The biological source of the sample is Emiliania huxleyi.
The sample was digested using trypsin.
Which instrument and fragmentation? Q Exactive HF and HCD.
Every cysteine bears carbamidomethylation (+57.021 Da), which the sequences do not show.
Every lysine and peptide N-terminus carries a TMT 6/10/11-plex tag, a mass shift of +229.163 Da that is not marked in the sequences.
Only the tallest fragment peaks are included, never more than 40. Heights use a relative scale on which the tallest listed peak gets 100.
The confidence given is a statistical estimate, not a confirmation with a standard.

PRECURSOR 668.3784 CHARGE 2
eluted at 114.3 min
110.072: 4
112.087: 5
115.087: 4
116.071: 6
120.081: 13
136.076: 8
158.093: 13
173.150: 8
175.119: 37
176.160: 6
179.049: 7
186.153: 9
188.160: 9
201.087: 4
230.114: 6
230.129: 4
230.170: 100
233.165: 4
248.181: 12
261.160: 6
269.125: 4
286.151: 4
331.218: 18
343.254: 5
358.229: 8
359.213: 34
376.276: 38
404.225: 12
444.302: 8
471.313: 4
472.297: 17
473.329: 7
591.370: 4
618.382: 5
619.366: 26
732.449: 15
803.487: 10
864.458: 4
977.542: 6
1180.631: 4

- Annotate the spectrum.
  175.119: y1 +R
404.225: y3 +TQ
864.458: y7
977.542: y8 +I
359.213: b1 +E
472.297: b2 +I
619.366: b3 +F
732.449: b4 +L
803.487: b5 +A
158.093: y1-NH3
286.151: y2-NH3
331.218: a1
444.302: a2
591.370: a3
201.087: internal AE
230.114: internal TQ
233.165: internal IF-CO
261.160: internal IF
112.087: Imm-R-NH3
120.081: Imm-F
230.170: tag ion

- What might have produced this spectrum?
  EIFLAETQR 99%